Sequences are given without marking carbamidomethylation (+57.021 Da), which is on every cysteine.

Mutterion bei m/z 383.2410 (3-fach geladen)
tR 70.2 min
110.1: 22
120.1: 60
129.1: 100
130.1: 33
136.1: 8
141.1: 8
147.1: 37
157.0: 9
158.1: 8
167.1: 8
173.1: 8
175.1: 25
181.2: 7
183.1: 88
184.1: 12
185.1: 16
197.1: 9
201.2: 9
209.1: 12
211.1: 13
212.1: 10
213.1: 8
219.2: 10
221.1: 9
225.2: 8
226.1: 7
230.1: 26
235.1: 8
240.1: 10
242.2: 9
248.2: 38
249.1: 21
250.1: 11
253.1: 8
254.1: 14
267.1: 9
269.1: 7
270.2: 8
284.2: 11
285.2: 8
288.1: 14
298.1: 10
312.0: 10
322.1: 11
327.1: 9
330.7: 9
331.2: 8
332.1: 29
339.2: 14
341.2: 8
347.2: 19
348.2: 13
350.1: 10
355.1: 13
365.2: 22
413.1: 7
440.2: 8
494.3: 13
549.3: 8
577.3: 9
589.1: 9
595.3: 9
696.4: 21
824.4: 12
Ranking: {"LPIKTTFVTK": 0.99}
Mods: none
Formula: C55H94N12O14
Bond coverage: 8 of 9
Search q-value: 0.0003
Protein match: Large ribosomal subunit protein uL16 (rplP, P0ADY9)
Measured neutral mass: 1146.701 Da
Residues the ladder does not order: L1-P2
Ion assignments: 120.1 F immonium | 129.1 y1-H2O | 147.1 y1 | 183.1 a2 | 211.1 b2 | 230.1 y2-H2O | 248.2 y2 | 298.1 y5++ | 347.2 y3 | 413.1 y7++ | 494.3 y4 | 595.3 y5 | 696.4 y6 | 824.4 y7

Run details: The biological source of the sample is Escherichia coli. Conditions of this sample: material: cells. The enzyme used for digestion was trypsin. These spectra were measured on Orbitrap Fusion Lumos. Fragment m/z values are accurate only to about 0.5.